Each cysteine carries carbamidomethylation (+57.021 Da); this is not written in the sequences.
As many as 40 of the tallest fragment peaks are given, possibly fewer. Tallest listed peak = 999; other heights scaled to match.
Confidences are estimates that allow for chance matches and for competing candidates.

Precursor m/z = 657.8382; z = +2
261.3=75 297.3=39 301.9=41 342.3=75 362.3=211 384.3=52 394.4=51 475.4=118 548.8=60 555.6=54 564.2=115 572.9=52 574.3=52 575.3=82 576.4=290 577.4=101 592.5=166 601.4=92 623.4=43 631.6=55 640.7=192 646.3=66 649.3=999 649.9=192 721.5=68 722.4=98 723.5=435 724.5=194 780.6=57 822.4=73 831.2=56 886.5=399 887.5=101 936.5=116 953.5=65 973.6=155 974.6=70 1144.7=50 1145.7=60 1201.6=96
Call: IGGNSYFTITNK
Confidence in the match: confident
Molecular formula: C59H91N15O19
Calculated mass: 1313.6616 Da
Precursor error: +0.2 ppm
Cleavages seen: 9 of 11
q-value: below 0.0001
Annotation:
261.3 y2
362.3 y3
475.4 y4
576.4 y5
723.5 y6
886.5 y7
973.6 y8
1144.7 y10
572.9 y10++
1201.6 y11
601.4 y11++
342.3 b4
953.5 b9
574.3 b6-H2O
575.3 b6-NH3
721.5 b7-H2O
722.4 b7-NH3
822.4 b8-H2O
936.5 b9-NH3
592.5 y11-H2O++ or b6
649.3 prec-H2O++
577.4 y5 13C
724.5 y6 13C
887.5 y7 13C
974.6 y8 13C

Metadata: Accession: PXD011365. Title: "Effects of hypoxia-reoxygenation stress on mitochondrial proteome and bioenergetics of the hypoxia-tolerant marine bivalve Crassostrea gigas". In terms of species, the sample is from Magallana gigas. Sample conditions: material: gill mitochondria; extract: phosphoprotein-enriched mitochondrial proteins. Protein digestion was performed with trypsin. The fragment scans are low resolution (about ±0.5 m/z).